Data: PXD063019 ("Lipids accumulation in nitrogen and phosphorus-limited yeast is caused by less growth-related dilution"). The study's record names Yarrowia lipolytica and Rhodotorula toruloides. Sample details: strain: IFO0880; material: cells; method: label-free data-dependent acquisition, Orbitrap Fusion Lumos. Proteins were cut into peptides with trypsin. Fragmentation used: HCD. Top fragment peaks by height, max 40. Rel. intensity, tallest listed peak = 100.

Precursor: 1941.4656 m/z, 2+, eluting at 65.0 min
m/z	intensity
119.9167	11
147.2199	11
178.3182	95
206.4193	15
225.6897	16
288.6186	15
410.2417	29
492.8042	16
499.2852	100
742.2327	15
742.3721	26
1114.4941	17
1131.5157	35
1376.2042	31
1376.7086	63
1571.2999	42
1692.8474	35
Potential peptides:
- QINLDGTPYEPPQRPPPPATTGAAEAVETQGAQPVAAAA [60%]
What each peak is:
PVAAA internal 410.2417
y6+ 499.2852
b7+ 742.3721
b10-NH3+ 1114.4941
b10+ 1131.5157
y29++ 1376.2042
b27-NH3++ 1376.7086